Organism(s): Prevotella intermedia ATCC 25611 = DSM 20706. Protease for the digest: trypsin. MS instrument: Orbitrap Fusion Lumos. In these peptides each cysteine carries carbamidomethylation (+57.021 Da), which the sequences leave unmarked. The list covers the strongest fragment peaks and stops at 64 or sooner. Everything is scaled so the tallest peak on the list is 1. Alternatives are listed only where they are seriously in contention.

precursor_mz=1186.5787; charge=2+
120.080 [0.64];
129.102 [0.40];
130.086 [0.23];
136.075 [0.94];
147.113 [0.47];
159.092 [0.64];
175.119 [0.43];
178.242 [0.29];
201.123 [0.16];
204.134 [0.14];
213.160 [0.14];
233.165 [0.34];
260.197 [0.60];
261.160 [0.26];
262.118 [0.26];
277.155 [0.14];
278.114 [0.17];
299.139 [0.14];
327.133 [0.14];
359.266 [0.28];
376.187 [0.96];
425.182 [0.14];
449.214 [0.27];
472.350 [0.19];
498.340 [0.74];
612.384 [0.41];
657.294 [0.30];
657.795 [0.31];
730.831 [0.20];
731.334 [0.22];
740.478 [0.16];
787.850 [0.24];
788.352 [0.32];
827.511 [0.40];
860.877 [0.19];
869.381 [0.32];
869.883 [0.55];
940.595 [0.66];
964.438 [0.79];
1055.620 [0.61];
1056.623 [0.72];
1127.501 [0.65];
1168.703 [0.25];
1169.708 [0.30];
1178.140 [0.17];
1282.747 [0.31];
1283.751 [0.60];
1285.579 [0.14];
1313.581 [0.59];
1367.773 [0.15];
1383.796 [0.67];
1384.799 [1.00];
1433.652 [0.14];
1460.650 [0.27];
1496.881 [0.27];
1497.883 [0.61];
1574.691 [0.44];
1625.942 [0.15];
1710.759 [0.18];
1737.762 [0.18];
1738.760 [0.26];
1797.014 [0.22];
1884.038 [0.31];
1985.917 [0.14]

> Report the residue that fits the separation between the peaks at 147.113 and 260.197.
A difference of 113.084 is observed; it matches leucine or isoleucine (L/I), residue mass 113.084.

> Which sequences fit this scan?
EYRPTTTDYWFNYYLVLK
Reliability: 98%

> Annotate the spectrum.
136.075 imm Y, 964.438 b_8, 1127.501 b_9, 120.080 imm F, 159.092 imm W, 260.197 y_2, 1313.581 b_10, 869.883 b_13++ 13C, 147.113 y_1, 1574.691 b_12, 129.102 y_1-H2O, 788.352 b_12++ 13C, 869.381 b_13++, 657.795 b_10++ 13C, 657.294 b_10++, 359.266 y_3, 1460.650 b_11, 449.214 b_3, 1738.760 b_13 13C, 787.850 b_12++, 130.086 y_1-NH3, 731.334 b_6-NH3, 730.831 b_11++, 472.350 y_4, 1737.762 b_13, 1285.579 a_10, 425.182 int. FNY
Probably co-isolated: FLDLSGNQLTNIDLSKNPLLR (2+), giving 175.119 y_1, 261.160 b_2, 376.187 b_3, 498.340 y_4, 612.384 y_5, 740.478 y_6, 827.511 y_7, 940.595 y_8, 1055.620 y_9, 1168.703 y_10, 1282.747 y_11, 1383.796 y_12, 1496.881 y_13